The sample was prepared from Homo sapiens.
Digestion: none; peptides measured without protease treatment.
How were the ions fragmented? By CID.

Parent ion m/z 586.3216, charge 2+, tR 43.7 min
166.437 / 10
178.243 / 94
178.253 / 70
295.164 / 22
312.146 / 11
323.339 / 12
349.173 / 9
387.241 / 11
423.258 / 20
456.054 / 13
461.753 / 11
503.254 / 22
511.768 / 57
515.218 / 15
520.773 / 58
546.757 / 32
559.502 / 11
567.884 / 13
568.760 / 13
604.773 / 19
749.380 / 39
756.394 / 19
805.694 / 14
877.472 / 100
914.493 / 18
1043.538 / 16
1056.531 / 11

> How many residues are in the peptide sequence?
Its length is 9 residues.

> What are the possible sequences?
#1 KESQYIKYL | near certain

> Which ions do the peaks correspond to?
877.472  b7
520.773  b8++
511.768  b8-H2O++
749.380  b6
295.164  y2
423.258  y3
914.493  y7
1043.538  y8

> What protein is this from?
Amyloid beta A4 precursor protein-binding family B member 1-interacting protein (APBB1IP, Q7Z5R6), residues 391 to 399.

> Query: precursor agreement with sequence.
theoretical_mz=586.3215; error=+0.1 ppm.

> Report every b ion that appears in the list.
b6, b7 and b8.

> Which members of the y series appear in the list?
y2, y3, y7 and y8.